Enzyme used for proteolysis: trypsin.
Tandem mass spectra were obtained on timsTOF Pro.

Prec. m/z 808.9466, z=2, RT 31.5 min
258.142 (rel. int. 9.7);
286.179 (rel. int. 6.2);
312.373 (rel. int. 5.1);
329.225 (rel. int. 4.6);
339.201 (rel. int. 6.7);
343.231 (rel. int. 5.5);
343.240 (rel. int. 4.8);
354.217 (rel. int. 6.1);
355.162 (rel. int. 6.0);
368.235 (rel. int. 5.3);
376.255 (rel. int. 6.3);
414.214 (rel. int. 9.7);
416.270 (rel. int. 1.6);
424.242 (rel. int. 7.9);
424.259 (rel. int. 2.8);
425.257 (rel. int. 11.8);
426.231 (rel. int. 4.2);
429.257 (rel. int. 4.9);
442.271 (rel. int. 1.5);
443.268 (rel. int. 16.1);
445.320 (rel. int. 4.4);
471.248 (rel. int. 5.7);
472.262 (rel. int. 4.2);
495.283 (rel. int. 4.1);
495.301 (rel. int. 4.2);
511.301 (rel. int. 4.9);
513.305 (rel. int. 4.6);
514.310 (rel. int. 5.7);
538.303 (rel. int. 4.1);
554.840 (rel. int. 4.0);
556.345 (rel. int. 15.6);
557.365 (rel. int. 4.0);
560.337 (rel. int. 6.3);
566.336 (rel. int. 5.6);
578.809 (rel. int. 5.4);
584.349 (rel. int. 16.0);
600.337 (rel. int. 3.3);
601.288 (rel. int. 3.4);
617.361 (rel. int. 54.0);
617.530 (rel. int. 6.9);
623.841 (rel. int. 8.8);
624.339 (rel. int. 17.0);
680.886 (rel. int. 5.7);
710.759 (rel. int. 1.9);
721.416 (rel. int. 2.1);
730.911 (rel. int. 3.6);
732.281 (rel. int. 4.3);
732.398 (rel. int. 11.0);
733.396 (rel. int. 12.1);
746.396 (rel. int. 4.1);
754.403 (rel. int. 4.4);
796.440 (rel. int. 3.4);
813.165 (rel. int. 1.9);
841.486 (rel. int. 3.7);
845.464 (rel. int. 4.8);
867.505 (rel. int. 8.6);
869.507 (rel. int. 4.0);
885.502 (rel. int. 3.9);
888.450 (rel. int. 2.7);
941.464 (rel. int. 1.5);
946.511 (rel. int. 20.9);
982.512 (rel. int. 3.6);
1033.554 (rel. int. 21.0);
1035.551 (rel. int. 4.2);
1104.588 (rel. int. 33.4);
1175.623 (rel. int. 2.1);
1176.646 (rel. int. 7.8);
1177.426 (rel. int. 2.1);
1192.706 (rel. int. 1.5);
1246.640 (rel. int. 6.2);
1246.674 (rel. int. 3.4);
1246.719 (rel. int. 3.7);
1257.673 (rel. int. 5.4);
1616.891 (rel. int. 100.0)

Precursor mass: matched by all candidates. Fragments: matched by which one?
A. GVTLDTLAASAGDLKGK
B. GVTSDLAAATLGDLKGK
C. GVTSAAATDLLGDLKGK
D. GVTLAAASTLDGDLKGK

Answer: D

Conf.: confident
Fragment assignments: y4 at 445.320 | y5 +D at 560.337 | y6 +G at 617.361 | y7 +D at 732.398 | y8 +L at 845.464 | y9 +T at 946.511 | y10 +S at 1033.554 | y11 +A at 1104.588 | y12 +A at 1175.623 | y13 +A at 1246.674 | y13(2+) at 623.841 | y15(2+) +TL at 730.911 | b3 +GVT at 258.142 | b5 +LA at 442.271 | b6 +A at 513.305 | b7 +A at 584.349 | b10 +STL at 885.502 | y6-17 at 600.337 | b5-18 at 424.259 | b6-18 at 495.301 | b7-18 at 566.336 | b9-18 at 754.403 | b10-18 at 867.505 | b11-18 at 982.512 | a7 at 556.345 | precursor at 1616.891 | internal-TLA at 286.179